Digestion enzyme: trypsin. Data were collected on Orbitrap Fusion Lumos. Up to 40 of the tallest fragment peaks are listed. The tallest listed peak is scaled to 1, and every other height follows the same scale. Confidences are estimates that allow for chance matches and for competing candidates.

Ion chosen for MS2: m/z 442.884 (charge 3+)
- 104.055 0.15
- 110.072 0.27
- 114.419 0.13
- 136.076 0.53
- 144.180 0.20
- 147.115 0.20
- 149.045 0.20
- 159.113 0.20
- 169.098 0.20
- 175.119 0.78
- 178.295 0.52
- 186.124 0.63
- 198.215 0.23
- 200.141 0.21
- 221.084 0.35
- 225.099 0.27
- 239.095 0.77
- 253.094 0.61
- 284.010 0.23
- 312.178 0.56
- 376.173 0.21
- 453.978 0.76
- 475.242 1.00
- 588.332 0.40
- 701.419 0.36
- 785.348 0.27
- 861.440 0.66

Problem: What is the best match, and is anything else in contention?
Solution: NVDHC[Carbamidomethyl]LLYHR
Posterior probability: 0.99

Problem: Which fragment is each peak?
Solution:
| m/z | ion |
|---|---|
| 475.24 | y3 |
| 175.12 | y1 |
| 861.44 | y6 |
| 186.12 | a2 |
| 253.09 | int(DH) |
| 312.18 | y2 |
| 136.08 | Y immonium |
| 588.33 | y4 |
| 110.07 | H immonium |
| 225.10 | int(DH-CO) |

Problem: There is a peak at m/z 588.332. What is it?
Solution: That's y4 at m/z 588.332, in other words the last 4 residues (LYHR), charge 1+.

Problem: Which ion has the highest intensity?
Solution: The ion y3 gives the peak at m/z 475.242; it corresponds to the last 3 residues (YHR), charge 1+.